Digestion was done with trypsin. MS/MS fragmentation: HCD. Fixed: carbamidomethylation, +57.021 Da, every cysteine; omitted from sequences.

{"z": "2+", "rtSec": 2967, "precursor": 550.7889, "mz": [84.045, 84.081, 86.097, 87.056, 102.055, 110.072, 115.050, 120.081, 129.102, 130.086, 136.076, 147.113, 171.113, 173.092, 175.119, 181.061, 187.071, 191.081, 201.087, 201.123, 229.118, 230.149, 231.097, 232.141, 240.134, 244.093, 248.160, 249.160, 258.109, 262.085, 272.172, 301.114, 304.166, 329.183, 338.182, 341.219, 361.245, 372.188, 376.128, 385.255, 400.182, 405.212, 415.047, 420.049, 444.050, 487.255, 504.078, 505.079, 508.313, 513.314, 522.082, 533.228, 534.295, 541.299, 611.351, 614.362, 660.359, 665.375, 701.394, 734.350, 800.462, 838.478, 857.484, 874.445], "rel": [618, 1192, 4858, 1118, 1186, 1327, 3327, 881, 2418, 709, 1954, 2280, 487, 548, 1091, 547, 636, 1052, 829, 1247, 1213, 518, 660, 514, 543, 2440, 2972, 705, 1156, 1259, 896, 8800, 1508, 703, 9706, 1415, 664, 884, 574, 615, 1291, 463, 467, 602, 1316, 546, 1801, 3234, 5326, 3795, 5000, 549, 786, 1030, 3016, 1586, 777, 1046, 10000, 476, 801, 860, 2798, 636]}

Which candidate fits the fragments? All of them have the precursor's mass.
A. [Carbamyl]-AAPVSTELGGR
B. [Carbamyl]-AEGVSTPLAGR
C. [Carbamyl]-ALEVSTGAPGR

B, peptide [Carbamyl]-AEGVSTPLAGR. The counts of b and y ions that match are 3 for A, 11 for B and 3 for C.

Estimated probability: 99%
Peak annotations: 701.394 = y7 | 301.114 = b3 | 86.097 = imm L/I | 513.314 = y5 | 115.050 = b1 | 857.484 = y9 | 244.093 = b2 | 614.362 = y6 | 400.182 = b4 | 102.055 = imm E | 87.056 = a1 | 175.119 = y1 | 372.188 = a4 | 800.462 = y8 | 84.045 = imm E-H2O | 232.141 = y2